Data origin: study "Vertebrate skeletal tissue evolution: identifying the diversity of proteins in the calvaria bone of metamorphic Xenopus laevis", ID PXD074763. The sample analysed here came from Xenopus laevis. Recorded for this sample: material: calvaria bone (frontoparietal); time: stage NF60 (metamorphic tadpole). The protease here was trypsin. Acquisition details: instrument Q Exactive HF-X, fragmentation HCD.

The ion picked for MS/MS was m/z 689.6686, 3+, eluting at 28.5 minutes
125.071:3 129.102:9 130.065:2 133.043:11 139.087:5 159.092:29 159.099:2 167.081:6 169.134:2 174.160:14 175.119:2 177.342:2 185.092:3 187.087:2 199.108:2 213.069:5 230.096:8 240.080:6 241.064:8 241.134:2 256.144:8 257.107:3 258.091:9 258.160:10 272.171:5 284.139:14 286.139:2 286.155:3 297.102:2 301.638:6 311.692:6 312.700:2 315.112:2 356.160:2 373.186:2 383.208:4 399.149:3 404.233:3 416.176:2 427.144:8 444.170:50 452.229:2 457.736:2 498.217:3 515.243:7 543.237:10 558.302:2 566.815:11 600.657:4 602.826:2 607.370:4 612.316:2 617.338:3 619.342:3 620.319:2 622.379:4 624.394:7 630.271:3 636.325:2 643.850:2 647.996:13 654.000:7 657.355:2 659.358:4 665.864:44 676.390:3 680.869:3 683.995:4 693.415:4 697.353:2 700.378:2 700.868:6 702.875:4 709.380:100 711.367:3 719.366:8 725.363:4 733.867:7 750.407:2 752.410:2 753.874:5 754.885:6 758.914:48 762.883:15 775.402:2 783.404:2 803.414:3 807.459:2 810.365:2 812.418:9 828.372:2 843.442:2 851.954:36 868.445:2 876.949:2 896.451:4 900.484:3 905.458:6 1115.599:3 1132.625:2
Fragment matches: a(1) (133.043); immonium W (159.092); y(1) (175.119); a(2) (230.096); b(2)-H2O (240.080); b(2) (258.091); y(2) (272.171); SPT internal (286.139); y(5)++ (312.700); WVS internal (373.186); PWV internal (383.208); a(3) (416.176); b(3) (444.170); a(4) (515.243); b(4) (543.237); y(5)-NH3 (607.370); y(10)++ (620.319); y(5) (624.394); b(5) (630.271); y(16)+++ (636.325); p-NH3+++ (683.995); y(12)++ (719.366); y(13)-H2O++ (753.874); y(13)++ (762.883); y(14)-H2O++ (803.414); b(7)-H2O (810.365); y(14)++ (812.418); b(7) (828.372); y(15)-H2O++ (896.451); y(15)++ (905.458)
Suggested sequence: C[+57.0215]PWVSPTP[+15.9949]VENC[+57.0215]PVRPR (40%); else C[+57.0215]PWVSPTPVENC[+57.0215]P[+15.9949]VRPR (10%); else anything else (50%)
Neutral mass: 2065.984 Da